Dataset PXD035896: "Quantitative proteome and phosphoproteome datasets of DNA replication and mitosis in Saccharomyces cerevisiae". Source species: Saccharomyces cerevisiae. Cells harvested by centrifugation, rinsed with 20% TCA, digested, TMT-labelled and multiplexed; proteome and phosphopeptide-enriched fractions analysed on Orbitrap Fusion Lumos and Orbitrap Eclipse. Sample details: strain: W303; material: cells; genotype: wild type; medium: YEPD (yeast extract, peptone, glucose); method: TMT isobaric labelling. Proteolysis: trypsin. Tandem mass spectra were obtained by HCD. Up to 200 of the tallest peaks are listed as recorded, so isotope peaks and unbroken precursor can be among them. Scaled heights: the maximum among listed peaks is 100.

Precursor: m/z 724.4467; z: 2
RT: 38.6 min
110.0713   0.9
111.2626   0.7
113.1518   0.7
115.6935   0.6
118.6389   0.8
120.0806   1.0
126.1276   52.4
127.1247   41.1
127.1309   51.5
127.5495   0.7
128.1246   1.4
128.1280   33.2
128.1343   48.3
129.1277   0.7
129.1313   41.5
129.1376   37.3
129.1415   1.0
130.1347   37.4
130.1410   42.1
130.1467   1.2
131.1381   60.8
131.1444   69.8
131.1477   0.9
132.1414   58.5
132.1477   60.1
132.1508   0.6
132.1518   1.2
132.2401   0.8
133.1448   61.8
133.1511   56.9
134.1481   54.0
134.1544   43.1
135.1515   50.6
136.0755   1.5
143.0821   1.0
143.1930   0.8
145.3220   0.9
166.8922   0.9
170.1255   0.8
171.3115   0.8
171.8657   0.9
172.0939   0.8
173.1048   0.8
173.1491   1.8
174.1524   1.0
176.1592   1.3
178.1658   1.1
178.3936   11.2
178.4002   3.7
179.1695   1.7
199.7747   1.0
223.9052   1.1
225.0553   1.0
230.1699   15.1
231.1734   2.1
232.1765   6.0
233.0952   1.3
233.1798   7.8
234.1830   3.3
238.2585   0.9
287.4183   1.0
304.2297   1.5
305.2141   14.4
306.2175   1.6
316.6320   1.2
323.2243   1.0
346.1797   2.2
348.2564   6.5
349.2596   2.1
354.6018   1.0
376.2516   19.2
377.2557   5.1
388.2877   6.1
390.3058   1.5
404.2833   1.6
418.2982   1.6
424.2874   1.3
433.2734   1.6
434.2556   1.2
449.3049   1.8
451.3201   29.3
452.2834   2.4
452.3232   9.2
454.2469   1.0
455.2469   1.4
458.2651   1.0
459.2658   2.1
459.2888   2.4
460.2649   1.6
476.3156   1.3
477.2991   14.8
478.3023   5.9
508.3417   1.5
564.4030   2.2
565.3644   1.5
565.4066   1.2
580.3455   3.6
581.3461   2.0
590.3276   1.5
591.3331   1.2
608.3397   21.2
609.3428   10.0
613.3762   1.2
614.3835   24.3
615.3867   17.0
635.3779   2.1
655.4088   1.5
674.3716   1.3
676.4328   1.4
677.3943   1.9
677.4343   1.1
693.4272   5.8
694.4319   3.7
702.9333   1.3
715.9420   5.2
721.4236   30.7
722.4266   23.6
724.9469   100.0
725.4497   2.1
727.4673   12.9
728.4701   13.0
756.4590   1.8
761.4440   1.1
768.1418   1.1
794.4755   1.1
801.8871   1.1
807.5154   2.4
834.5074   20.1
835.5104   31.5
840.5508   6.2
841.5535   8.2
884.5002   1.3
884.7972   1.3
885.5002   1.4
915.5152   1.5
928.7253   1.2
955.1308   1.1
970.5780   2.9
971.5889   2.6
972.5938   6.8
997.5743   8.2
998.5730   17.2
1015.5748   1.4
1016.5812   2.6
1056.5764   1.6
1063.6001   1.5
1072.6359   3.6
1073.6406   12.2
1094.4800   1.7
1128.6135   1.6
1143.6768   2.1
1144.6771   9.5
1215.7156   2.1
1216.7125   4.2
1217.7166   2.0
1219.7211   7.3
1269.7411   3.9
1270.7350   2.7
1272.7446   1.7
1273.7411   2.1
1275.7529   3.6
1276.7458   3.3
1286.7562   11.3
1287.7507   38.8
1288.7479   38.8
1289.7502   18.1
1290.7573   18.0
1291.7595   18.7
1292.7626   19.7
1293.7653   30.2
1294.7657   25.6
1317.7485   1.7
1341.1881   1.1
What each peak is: 451.3201 -> y1; 614.3835 -> y2; 727.4673 -> y3; 840.5508 -> y4; 1072.6359 -> y6; 376.2516 -> b1; 477.2991 -> b2; 608.3397 -> b3; 721.4236 -> b4; 834.5074 -> b5; 997.5743 -> b6; 459.2888 -> b2-H2O; 590.3276 -> b3-H2O; 348.2564 -> a1; 449.3049 -> a2; 580.3455 -> a3; 693.4272 -> a4; 346.1797 -> int TML; 459.2658 -> int TMLL; 136.0755 -> immonium Y; 305.2141 -> tag ion; 126.1276 -> reporter ion; 127.1247 -> reporter ion; 127.1309 -> reporter ion; 128.1246 -> reporter ion; 128.1280 -> reporter ion; 128.1343 -> reporter ion; 129.1277 -> reporter ion; 129.1313 -> reporter ion; 129.1376 -> reporter ion; 129.1415 -> reporter ion; 130.1347 -> reporter ion; 130.1410 -> reporter ion; 130.1467 -> reporter ion; 131.1381 -> reporter ion; 131.1444 -> reporter ion; 131.1477 -> reporter ion; 132.1414 -> reporter ion; 132.1477 -> reporter ion; 132.1508 -> reporter ion; 132.1518 -> reporter ion; 133.1448 -> reporter ion; 133.1511 -> reporter ion; 134.1481 -> reporter ion; 134.1544 -> reporter ion; 135.1515 -> reporter ion; 306.2175 -> tag ion iso1; 349.2596 -> a1 iso1; 377.2557 -> b1 iso1; 452.3232 -> y1 iso1; 478.3023 -> b2 iso1; 581.3461 -> a3 iso1; 609.3428 -> b3 iso1; 615.3867 -> y2 iso1; 694.4319 -> a4 iso1; 722.4266 -> b4 iso1
Interpretation: [TMTpro]-ATMLLYK[TMTpro] - 99%
Modifications: a TMTpro tag on the N-terminus and a TMTpro tag on K7; Formula: C55[13C]14H116N10[15N]4O16S; Monoisotopic mass: 1446.8766 Da; Share of listed intensity explained: 66%; Backbone bonds with an ion: 6 of 6; From protein: RNA exonuclease 4 (REX4, Q08237); Position in protein: 268-274; Taxon: Saccharomyces cerevisiae; Neutral mass: 1446.879 Da; Residues the ladder does not order: none